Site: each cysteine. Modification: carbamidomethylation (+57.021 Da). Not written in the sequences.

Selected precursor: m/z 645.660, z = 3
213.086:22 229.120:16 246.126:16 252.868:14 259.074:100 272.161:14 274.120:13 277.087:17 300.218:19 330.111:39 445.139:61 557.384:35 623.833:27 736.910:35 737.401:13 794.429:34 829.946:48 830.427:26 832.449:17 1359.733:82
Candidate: EM(ox)ADILCIAETDIIRR, 0.90
PTMs: oxidation on M2
Elemental formula: C80H139N23O28S2
Intensity explained: 82%
Bonds covered: 6 of 15
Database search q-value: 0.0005
Neutral mass: 1933.958 Da
Annotated peaks: 557.384 [y4]; 623.833 [y10++]; 1359.733 [y11 +L]; 736.910 [y12++ +I]; 794.429 [y13++ +D]; 829.946 [y14++ +A]; 277.087 [b2 +EM(ox)]; 213.086 [b2-CH4SO]; 259.074 [b2-H2O]; 330.111 [b3-H2O]; 445.139 [b4-H2O]; 246.126 [int(LC-CO)]; 274.120 [int(LC)]

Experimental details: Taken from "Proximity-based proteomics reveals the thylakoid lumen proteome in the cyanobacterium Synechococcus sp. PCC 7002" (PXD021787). Species in the dataset: Synechococcus sp. and Picosynechococcus sp. PCC 7002. Sample details: strain: PCC 7002; material: cells; medium: A+ medium, 37 °C, continuous light; treatment: biotin-phenol 2.5 mM 30 min then H2O2 10 mM 1 min (APEX2 labelling); extract: streptavidin enrichment of biotinylated proteins, on-bead trypsin digest. The protease here was trypsin. The instrument used was Q Exactive HF-X. Fragments with a clear isotope pattern were recalculated as singly charged ions.